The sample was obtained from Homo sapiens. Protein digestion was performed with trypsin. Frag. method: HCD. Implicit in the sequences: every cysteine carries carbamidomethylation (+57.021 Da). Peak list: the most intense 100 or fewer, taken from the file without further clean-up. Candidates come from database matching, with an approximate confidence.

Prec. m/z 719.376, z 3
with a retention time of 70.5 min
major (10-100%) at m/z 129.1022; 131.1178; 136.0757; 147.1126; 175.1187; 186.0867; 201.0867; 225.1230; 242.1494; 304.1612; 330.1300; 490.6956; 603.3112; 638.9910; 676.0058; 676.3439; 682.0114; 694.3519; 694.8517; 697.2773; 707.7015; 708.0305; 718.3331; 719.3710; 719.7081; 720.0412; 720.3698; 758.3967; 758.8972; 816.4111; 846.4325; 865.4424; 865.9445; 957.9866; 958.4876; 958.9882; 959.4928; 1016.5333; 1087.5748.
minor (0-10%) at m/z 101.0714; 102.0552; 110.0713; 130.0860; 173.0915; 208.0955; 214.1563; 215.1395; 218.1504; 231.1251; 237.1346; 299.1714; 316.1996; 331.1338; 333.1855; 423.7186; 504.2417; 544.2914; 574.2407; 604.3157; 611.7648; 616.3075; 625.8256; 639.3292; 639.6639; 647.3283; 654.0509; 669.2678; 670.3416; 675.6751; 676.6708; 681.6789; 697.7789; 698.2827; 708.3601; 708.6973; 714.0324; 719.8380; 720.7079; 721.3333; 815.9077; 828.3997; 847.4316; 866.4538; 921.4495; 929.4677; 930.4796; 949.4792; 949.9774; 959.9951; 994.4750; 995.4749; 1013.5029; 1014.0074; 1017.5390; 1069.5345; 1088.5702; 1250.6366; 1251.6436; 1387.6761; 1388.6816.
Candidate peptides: {"LQGQVDKHYAGLKDVAEER": "confident, 99%"}
Matched intensity: 72% | Cleavages seen: 15 of 18
Peak annotations:
101.0714  imm. Q
102.0552  imm. E
110.0713  imm. H
136.0757  imm. Y
173.0915  int AE-CO
175.1187  y1
186.0867  int QG
201.0867  int AE
214.1563  a2
225.1230  b2-NH3
242.1494  b2
299.1714  b3
304.1612  y2
330.1300  int AEE
331.1338  int AEE isotope
423.7186  y7++
504.2417  y4
544.2914  y10++
603.3112  y5
604.3157  y5 isotope
625.8256  y11++
638.9910  y17+++
639.3292  y17+++ isotope
639.6639  y17+++ 2nd isotope
647.3283  b12-NH3++
681.6789  y18+++
682.0114  y18+++ isotope
694.3519  y12++
694.8517  y12++ isotope
719.3710  parent+++
719.7081  parent+++ isotope
720.0412  parent+++ 2nd isotope
720.3698  parent+++ 3rd isotope
758.3967  y13++
758.8972  y13++ isotope
815.9077  y14++
816.4111  y14++ isotope
846.4325  y7
847.4316  y7 isotope
865.4424  y15++
865.9445  y15++ isotope
866.4538  y15++ 2nd isotope
929.4677  y16++
949.4792  y17-NH3++
949.9774  y17-NH3++ isotope
957.9866  y17++
958.4876  y17++ isotope
958.9882  y17++ 2nd isotope
959.4928  y17++ 3rd isotope
1013.5029  y18-NH3++
1014.0074  y18-NH3++ isotope
1016.5333  y9
1017.5390  y9 isotope
1069.5345  b9
1087.5748  y10
1088.5702  y10 isotope
1250.6366  y11
1251.6436  y11 isotope